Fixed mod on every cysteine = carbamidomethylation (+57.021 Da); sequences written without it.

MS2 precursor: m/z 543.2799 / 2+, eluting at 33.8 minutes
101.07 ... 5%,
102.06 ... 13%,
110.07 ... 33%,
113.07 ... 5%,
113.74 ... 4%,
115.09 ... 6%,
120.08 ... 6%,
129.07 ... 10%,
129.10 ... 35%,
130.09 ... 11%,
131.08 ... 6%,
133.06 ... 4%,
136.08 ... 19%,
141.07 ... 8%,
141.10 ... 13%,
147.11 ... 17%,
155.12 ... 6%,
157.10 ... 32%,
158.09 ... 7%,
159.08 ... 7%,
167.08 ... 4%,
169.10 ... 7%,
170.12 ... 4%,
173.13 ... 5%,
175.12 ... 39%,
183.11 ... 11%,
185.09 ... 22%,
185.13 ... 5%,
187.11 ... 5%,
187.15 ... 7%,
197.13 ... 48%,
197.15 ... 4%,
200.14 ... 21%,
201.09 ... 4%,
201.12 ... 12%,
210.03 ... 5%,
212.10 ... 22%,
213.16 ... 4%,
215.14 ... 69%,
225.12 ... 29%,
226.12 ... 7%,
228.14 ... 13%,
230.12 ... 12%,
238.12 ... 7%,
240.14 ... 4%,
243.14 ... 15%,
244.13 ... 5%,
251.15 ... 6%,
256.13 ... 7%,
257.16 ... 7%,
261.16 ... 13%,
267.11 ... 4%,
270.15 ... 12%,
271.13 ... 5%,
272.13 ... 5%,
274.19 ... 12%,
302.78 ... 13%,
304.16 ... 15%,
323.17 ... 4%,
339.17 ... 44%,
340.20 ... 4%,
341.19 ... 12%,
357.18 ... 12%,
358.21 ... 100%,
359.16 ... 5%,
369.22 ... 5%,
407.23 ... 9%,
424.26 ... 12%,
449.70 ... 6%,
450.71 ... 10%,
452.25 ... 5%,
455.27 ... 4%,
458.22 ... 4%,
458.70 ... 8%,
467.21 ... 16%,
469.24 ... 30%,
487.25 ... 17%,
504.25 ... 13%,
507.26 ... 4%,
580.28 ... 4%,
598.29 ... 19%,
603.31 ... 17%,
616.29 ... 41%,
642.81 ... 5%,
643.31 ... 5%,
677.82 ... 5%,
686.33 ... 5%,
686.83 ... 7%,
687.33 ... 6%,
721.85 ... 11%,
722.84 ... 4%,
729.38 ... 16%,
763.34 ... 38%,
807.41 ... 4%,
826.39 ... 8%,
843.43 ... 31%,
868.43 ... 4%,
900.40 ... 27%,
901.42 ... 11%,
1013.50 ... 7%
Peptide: ELNIEEPNK, probability 99%
Modifications: none | Chemical formula: C46H76N12O18 | Precursor error: +4.8 ppm | Explained intensity: 41% | Bond coverage: 7 of 8 | Protein: Microtubule-associated protein (Map4, A0A8I5ZRQ1) | Taxon: Rattus norvegicus
Annotation: 102.06 -> a1; 129.10 -> y1-H2O; 130.09 -> y1-NH3; 147.11 -> y1; 215.14 -> a2; 225.12 -> b2-H2O; 243.14 -> b2; 244.13 -> y4²⁺; 261.16 -> y2; 339.17 -> b3-H2O; 341.19 -> y3-NH3; 357.18 -> b3; 358.21 -> y3; 452.25 -> b4-H2O; 469.24 -> y4-H2O; 487.25 -> y4; 598.29 -> y5-H2O; 616.29 -> y5; 729.38 -> y6; 826.39 -> y7-NH3; 843.43 -> y7

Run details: The study's record names Mus musculus and Rattus norvegicus. enzyme=trypsin. Acquired with HCD fragmentation.